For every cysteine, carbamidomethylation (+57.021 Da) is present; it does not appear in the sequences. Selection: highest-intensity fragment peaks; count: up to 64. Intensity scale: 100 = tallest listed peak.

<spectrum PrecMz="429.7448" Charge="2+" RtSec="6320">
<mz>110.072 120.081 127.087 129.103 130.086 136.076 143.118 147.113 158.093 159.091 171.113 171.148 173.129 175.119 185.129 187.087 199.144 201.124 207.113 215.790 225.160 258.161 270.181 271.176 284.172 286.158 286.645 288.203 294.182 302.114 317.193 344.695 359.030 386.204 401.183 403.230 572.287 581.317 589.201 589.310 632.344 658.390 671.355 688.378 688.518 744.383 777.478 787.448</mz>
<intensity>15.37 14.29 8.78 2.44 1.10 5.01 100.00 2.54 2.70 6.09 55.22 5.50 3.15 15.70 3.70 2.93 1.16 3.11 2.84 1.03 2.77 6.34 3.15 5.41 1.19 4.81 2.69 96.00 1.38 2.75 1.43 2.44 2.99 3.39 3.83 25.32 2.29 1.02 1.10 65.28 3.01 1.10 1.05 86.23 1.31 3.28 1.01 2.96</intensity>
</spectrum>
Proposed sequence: AVVWDLR (99%)
Molecular formula: C40H63N11O10
Precursor mass error: -1.0 ppm
Matched intensity: 85%
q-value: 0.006
Observed mass: 857.475 Da
Stretches of unproven order: none
Assigned peaks: 175.119 y1 | 288.203 y2 | 403.230 y3 | 589.310 y4 | 688.378 y5 | 344.695 y5^2 | 787.448 y6 | 171.113 b2 | 270.181 b3 | 158.093 y1-NH3 | 271.176 y2-NH3 | 386.204 y3-NH3 | 572.287 y4-NH3 | 286.645 y4-NH3^2 | 671.355 y5-NH3 | 143.118 a2 | 171.148 int. VV-CO | 199.144 int. VV | 258.161 int. VW-CO | 286.158 int. VW | 302.114 int. WD | 401.183 int. VWD | 159.091 W immonium

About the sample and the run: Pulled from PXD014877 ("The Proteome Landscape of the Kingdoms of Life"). Experimental condition: organism: Gallus gallus; fraction: high-pH fraction 7. enzyme=trypsin. Instrument = Q Exactive; fragmentation = HCD.